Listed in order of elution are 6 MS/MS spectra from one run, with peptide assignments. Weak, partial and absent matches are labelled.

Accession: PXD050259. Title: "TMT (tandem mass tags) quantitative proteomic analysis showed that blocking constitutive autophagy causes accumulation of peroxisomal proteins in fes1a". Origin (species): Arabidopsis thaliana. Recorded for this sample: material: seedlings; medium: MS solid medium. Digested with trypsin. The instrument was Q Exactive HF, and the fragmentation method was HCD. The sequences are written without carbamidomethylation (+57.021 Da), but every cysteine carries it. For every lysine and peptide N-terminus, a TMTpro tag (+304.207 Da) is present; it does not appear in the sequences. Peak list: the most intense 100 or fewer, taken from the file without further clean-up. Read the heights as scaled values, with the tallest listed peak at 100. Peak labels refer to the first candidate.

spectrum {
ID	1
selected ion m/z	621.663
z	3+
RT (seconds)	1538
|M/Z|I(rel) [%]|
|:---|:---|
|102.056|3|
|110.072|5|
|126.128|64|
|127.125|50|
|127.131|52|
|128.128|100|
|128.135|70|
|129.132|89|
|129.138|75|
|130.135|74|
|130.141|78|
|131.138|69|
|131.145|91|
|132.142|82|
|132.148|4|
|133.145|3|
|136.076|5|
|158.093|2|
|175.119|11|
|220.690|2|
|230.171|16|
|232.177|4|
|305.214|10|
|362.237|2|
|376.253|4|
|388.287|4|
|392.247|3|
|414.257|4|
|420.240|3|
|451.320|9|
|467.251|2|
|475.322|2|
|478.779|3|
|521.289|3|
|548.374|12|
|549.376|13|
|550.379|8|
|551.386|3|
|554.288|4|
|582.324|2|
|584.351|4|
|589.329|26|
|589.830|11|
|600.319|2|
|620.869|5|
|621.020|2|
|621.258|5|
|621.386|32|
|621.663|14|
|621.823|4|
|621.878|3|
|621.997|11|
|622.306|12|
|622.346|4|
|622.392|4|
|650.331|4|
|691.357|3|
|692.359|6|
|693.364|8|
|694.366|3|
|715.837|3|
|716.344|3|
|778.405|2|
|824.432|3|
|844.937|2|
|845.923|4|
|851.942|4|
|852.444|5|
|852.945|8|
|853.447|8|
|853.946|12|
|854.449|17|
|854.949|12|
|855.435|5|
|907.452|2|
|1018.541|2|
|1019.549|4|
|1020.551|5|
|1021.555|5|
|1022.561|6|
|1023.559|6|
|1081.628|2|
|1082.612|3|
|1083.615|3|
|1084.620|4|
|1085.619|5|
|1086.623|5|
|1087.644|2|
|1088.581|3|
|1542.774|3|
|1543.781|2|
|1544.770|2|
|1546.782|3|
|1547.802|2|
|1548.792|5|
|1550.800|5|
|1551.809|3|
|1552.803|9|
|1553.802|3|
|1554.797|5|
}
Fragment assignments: y1 +K = 451.32, y4++ +GYR = 414.26, y5++ +E = 478.78, b1 +S = 392.25, b2 +E = 521.29, b3 +E = 650.33, parent+++ = 621.66, imm E = 102.06, imm Y = 136.08, tag ion = 305.21, tag reporter = 126.13, tag reporter = 127.13, tag reporter = 127.13, tag reporter = 128.13, tag reporter = 128.14, tag reporter = 129.13, tag reporter = 129.14, tag reporter = 130.14, tag reporter = 130.14, tag reporter = 131.14, tag reporter = 131.15, tag reporter = 132.14, tag reporter = 132.15, tag reporter = 133.15, parent+++ isotope = 622.00
Matches:
1. SEEQEEGYRK | probable, 90%
Calculated monoisotopic mass: 1861.9667 Da; Backbone bonds with an ion: 6 of 9

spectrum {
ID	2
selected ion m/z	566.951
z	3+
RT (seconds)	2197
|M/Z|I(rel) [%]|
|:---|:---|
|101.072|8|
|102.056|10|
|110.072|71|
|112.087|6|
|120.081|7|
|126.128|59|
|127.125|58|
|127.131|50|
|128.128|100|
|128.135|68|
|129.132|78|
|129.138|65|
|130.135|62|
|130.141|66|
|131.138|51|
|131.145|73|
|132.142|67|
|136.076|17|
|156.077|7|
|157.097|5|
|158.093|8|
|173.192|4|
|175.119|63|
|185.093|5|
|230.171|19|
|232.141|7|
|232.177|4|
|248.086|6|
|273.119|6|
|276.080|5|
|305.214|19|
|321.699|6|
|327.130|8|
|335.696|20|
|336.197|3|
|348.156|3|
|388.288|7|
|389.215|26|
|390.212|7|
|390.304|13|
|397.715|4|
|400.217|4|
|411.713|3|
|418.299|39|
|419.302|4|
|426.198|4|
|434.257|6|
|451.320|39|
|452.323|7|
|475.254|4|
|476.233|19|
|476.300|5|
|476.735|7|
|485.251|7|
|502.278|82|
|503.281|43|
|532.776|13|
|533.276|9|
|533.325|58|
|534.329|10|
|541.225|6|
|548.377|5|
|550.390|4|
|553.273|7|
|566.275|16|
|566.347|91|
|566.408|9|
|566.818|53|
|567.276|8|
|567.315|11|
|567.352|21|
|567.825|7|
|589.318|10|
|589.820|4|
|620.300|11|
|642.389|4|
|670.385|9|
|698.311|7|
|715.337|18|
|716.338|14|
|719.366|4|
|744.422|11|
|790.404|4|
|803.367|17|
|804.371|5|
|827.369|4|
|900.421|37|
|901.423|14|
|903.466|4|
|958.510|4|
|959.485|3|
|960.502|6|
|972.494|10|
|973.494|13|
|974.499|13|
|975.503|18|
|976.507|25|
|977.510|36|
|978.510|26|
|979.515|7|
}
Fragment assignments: y1 +R = 175.12, y3 +SQ = 390.21, y4 +Y = 553.27, y6 +SY = 803.37, y7 +P = 900.42, b1 +L = 418.30, b2 +D = 533.33, b3 +H = 670.39, b3++ = 335.70, b4++ +E = 400.22, y1-NH3 = 158.09, a1 = 390.30, a3 = 642.39, int(PSY) = 348.16, imm Q = 101.07, imm E = 102.06, imm H = 110.07, imm R-NH3 = 112.09, imm Y = 136.08, tag ion = 305.21, tag reporter = 126.13, tag reporter = 127.13, tag reporter = 127.13, tag reporter = 128.13, tag reporter = 128.14, tag reporter = 129.13, tag reporter = 129.14, tag reporter = 130.14, tag reporter = 130.14, tag reporter = 131.14, tag reporter = 131.15, tag reporter = 132.14, b3++ isotope = 336.20, b1 isotope = 419.30, b2 isotope = 534.33, y6 isotope = 804.37, y7 isotope = 901.42
Matches:
1. LDHEPSYYSQR | probable, 90%
Calculated monoisotopic mass: 1697.8334 Da; Backbone bonds with an ion: 8 of 10

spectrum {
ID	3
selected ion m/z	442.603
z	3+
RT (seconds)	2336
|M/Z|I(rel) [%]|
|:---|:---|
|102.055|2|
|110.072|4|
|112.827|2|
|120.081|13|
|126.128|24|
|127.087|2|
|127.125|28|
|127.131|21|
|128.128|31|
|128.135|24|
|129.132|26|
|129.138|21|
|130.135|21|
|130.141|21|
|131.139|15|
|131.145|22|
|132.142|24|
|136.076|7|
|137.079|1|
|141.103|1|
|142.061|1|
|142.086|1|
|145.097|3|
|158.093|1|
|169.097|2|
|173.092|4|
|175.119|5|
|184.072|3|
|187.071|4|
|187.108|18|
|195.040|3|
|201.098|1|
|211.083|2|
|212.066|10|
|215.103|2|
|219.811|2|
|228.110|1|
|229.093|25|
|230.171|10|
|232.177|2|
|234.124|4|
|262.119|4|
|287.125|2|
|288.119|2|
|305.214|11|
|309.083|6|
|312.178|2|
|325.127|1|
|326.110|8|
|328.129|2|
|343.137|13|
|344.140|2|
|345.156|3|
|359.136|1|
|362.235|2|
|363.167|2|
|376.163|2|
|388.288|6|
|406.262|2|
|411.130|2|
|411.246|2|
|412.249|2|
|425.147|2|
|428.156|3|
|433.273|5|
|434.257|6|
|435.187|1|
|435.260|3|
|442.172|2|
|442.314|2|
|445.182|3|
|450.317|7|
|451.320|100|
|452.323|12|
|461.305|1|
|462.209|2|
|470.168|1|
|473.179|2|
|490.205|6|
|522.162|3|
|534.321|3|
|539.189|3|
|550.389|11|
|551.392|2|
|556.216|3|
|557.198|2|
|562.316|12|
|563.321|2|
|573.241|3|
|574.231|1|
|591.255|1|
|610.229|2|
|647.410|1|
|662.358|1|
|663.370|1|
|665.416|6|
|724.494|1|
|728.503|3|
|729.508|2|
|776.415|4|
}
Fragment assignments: y1 +K = 451.32, y2 +V = 550.39, y3 +D = 665.42, b1 +G = 362.24, b2 +A = 433.27, b3 +E = 562.32, b5 +VD = 776.42, y3-H2O = 647.41, a3 = 534.32, imm E = 102.06, tag ion = 305.21, tag reporter = 126.13, tag reporter = 127.13, tag reporter = 127.13, tag reporter = 128.13, tag reporter = 128.14, tag reporter = 129.13, tag reporter = 129.14, tag reporter = 130.14, tag reporter = 130.14, tag reporter = 131.14, tag reporter = 131.15, tag reporter = 132.14, y1 isotope = 452.32, y2 isotope = 551.39, b3 isotope = 563.32
Matches:
1. GAEVDVK | likely, 75%

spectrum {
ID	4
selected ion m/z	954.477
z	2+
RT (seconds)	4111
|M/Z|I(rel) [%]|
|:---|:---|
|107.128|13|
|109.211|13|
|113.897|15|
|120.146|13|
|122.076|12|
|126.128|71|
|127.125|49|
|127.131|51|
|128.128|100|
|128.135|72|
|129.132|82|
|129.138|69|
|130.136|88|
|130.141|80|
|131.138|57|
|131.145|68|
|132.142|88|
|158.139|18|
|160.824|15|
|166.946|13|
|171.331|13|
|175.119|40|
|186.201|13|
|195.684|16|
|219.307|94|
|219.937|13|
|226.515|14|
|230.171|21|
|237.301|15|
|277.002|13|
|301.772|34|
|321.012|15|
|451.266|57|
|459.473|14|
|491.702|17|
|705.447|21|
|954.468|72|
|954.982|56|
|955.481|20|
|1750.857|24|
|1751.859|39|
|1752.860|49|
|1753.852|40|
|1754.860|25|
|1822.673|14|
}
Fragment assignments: -
Matches: no confident match

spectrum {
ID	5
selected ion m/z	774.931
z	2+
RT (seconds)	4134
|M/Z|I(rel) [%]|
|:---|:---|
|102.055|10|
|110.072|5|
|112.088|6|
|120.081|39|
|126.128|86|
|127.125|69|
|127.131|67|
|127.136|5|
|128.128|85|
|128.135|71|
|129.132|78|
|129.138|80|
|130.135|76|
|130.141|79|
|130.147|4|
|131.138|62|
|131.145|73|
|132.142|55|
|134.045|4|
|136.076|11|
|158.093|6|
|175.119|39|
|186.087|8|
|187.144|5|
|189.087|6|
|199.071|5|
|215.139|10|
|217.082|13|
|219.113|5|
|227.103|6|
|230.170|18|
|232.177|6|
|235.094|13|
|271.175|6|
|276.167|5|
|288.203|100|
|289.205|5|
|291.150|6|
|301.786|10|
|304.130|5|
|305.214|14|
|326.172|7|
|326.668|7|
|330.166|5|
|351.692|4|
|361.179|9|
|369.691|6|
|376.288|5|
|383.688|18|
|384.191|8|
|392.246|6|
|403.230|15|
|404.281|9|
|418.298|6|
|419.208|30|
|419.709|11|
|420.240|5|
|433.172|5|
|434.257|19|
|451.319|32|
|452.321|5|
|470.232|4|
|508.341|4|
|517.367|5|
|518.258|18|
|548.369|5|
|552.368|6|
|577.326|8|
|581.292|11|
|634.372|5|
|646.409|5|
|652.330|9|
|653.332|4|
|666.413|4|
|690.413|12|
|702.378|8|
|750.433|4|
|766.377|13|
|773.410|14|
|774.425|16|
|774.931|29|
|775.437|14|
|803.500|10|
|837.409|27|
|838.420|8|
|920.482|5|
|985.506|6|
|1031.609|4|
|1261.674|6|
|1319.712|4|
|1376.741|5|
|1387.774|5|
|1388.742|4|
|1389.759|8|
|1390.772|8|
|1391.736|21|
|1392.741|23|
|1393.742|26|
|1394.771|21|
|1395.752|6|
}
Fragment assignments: y1 +R = 175.12, y2 +I = 288.20, y3 +D = 403.23, y4 +D = 518.26, b1 +S = 392.25, b3 +AN = 577.33, b4 +I = 690.41, b5 +L = 803.50, b7 +LD = 1031.61, b9 +DD = 1261.67, y1-NH3 = 158.09, y2-NH3 = 271.18, parent++ = 774.93, imm R-NH3 = 112.09, tag ion = 305.21, tag reporter = 126.13, tag reporter = 127.13, tag reporter = 127.13, tag reporter = 127.14, tag reporter = 128.13, tag reporter = 128.14, tag reporter = 129.13, tag reporter = 129.14, tag reporter = 130.14, tag reporter = 130.14, tag reporter = 130.15, tag reporter = 131.14, tag reporter = 131.15, tag reporter = 132.14, y2 isotope = 289.21, parent++ isotope = 775.44
Matches:
1. SANILLDDDIR | probable, 95%
Calculated monoisotopic mass: 1547.8480 Da; Backbone bonds with an ion: 8 of 10

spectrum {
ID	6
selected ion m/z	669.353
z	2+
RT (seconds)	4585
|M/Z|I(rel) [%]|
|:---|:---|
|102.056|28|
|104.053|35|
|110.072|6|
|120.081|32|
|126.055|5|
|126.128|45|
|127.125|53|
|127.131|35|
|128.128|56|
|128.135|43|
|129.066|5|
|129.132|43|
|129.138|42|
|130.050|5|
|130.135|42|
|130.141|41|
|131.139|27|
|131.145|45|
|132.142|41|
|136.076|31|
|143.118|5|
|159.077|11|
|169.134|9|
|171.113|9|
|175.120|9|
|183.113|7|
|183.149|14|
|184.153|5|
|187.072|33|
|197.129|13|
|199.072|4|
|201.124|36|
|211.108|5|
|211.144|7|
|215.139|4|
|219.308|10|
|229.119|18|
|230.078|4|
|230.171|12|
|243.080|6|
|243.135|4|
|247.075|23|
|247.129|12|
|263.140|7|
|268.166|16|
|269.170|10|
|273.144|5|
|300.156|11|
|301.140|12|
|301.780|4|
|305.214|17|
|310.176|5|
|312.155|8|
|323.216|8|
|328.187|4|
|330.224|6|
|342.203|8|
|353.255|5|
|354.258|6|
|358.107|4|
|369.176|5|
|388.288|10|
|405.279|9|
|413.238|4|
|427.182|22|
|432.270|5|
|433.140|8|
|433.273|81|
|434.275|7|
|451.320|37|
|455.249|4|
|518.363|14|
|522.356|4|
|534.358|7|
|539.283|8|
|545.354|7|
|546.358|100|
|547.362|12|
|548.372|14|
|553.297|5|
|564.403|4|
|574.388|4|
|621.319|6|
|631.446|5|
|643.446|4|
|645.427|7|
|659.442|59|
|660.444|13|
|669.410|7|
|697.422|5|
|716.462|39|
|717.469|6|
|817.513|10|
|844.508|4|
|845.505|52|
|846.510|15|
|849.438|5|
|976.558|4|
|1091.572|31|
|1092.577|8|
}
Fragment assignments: y2 +ID = 247.13, b1 +Q = 433.27, b2 +I = 546.36, b3 +L = 659.44, b4 +G = 716.46, b5 +E = 845.51, b7 +MD = 1091.57, y2-H2O = 229.12, a1 = 405.28, a2 = 518.36, a3 = 631.45, a5 = 817.51, int(LGE) = 300.16, int(ILGE) = 413.24, int(GEMD) = 433.14, imm E = 102.06, imm M = 104.05, tag ion = 305.21, tag reporter = 126.13, tag reporter = 127.13, tag reporter = 127.13, tag reporter = 128.13, tag reporter = 128.14, tag reporter = 129.13, tag reporter = 129.14, tag reporter = 130.14, tag reporter = 130.14, tag reporter = 131.14, tag reporter = 131.15, tag reporter = 132.14, b1 isotope = 434.28, b2 isotope = 547.36, b3 isotope = 660.44, b4 isotope = 717.47, b5 isotope = 846.51, b7 isotope = 1092.58
Matches:
1. QILGEMDID | probable, 90%
Calculated monoisotopic mass: 1336.6869 Da; Backbone bonds with an ion: 6 of 8